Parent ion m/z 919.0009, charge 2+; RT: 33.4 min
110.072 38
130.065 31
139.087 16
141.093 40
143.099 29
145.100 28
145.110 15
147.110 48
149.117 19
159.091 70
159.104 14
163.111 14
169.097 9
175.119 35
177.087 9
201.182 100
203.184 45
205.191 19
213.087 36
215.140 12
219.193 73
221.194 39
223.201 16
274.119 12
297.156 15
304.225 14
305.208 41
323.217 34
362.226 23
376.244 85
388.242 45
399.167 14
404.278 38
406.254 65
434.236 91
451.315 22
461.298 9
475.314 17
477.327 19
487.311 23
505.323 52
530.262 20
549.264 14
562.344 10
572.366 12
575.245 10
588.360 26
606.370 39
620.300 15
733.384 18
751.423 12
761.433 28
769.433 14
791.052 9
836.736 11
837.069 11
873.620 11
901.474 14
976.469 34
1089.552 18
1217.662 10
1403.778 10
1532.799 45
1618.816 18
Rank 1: VTDK(+304.21)INELADSATR, 0.90
PTMs: an iTRAQ 8-plex tag on K4
Monoisotopic mass: 1835.9896 Da
Bonds covered: 8 of 13
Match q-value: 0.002
Precursor neutral mass: 1835.987 Da
Peaks accounted for:
* 175.12 = y1
* 434.24 = y4
* 549.26 = y5
* 620.30 = y6
* 733.38 = y7
* 761.43 = y11^2
* 976.47 = y9
* 1089.55 = y10
* 1403.78 = b10

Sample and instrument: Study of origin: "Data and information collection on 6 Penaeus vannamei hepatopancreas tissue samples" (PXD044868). Sample from Penaeus vannamei. Recorded for this sample: material: hepatopancreas; treatment: white spot syndrome virus infection; time: 12 h post infection. The digest was prepared with trypsin. Acquisition instrument: Q Exactive HF.